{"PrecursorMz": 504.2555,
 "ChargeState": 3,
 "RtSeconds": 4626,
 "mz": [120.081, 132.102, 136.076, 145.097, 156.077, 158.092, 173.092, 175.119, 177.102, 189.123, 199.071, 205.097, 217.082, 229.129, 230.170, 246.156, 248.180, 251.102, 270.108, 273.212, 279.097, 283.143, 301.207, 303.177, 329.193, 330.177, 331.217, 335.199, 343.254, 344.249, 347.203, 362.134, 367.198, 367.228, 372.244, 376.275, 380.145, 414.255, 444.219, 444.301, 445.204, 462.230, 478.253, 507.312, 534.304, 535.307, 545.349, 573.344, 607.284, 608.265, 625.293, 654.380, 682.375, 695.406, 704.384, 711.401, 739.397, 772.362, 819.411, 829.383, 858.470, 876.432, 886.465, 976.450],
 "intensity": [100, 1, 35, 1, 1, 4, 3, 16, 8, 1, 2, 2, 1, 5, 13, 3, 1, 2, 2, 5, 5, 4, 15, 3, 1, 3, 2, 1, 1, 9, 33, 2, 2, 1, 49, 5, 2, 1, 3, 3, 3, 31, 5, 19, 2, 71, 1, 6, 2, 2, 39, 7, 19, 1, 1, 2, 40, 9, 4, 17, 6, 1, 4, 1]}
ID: [+229.1629]-AAYFGFYDTAR - very high
PTMs: a TMT 6/10/11-plex tag on the N-terminus; Formula: C69[13C]4H100N15[15N]O19; Explained intensity: 92%; Cleavages seen: 10 of 10; Organism: Drosophila melanogaster; Residues the ladder does not order: none
Fragment assignments: immonium F = 120.081, b3 = 535.307, b2 = 372.244, b5 = 739.397, y5 = 625.293, immonium Y = 136.076, y3 = 347.203, y4 = 462.230, a3 = 507.312, b4 = 682.375, y7 = 829.383, y1 = 175.119, b1 = 301.207, intact tag = 230.170, y6 = 772.362, a2 = 344.249, int. FG-CO = 177.102, a4 = 654.380, a6 = 858.470, int. YD = 279.097, a1 = 273.212, y2-NH3 = 229.129, y1-NH3 = 158.092, b6 = 886.465, y2 = 246.156, y3-NH3 = 330.177, int. TA = 173.092, y4-H2O = 444.219, y4-NH3 = 445.204, int. YDT = 380.145, y5-NH3 = 608.265, y5-H2O = 607.284, int. YD-CO = 251.102, a5 = 711.401, int. DT-H2O = 199.071, int. FG = 205.097, int. YDT-H2O = 362.134, y3-H2O = 329.193, int. TA-CO = 145.097, int. DT = 217.082, y8 = 976.450

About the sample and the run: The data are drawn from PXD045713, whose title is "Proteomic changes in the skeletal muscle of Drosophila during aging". Material from Drosophila melanogaster was analysed. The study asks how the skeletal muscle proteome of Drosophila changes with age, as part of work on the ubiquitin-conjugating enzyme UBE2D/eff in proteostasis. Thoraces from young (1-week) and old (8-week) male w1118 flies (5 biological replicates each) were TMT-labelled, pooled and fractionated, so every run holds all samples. Sample conditions: run type: fraction series; strain: w1118; material: thorax (skeletal muscle), male; mixed conditions: age 1 week and 8 weeks; fraction: 7. Digestion was done with trypsin. Which instrument and fragmentation? Orbitrap Fusion and HCD.